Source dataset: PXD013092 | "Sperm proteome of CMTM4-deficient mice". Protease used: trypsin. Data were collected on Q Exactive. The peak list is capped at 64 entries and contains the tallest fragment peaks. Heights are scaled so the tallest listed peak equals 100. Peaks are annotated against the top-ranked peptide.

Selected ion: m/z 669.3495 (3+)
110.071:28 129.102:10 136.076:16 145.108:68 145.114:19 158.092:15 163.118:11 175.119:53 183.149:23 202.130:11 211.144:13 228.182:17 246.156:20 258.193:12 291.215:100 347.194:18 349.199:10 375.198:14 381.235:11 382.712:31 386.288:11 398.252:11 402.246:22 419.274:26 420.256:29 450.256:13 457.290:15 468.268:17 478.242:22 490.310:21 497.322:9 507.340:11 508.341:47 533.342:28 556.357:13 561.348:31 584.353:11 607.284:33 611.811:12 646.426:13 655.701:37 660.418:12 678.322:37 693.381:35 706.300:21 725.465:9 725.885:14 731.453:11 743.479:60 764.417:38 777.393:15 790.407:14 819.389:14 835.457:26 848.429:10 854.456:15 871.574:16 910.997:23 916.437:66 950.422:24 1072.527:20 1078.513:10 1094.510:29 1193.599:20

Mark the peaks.
145.108 tag ion, 916.437 y8, 175.119 y1, 764.417 b7, 693.381 b6, 382.712 b7++, 110.071 imm. H, 835.457 b8, 706.300 y6, 246.156 y2, 1072.527 y10, 347.194 b6++, 468.268 b3, 158.092 y1-NH3, 375.198 y3, 819.389 y7, 450.256 b3-H2O, 381.235 b2

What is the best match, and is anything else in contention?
{"[iTRAQ4plex]-HVSPAGAAVGVPLSEDEAR": 0.99}